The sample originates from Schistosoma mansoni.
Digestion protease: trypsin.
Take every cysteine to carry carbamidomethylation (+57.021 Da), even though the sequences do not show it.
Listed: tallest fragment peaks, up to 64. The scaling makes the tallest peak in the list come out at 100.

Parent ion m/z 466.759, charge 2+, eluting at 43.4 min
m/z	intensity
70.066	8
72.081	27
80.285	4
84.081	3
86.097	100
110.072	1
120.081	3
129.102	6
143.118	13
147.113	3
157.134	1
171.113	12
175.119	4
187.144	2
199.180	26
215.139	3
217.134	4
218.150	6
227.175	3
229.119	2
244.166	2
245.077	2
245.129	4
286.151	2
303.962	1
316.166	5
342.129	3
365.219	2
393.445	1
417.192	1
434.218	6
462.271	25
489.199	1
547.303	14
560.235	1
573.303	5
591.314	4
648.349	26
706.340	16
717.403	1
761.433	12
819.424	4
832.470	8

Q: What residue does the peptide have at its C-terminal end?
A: K, that is, lysine.

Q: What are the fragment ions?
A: y1 +K = 147.113, y2 +A = 218.150, y3 +F = 365.219, y4 +P = 462.271, y5 +E = 591.314, y6 +D = 706.340, y7 +L = 819.424, b2 +LL = 227.175, y1-H2O = 129.102, y5-H2O = 573.303, a2 = 199.180, internal-PF-CO = 217.134, internal-LD = 229.119, internal-DE = 245.077, internal-PF = 245.129, internal-PFA = 316.166, internal-DEP = 342.129, internal-DEPF = 489.199, imm. P = 70.066, imm. K-NH3 = 84.081, imm. L/I = 86.097, imm. F = 120.081

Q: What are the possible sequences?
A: LLDEPFAK [0.99]
Probably mixed in: VALTLMQR, charge 2, m/z 466.27; its peaks: b2 = 171.113, y1 = 175.119, y3 = 434.218, y4 = 547.303, y5 = 648.349, y6 = 761.433, y7 = 832.470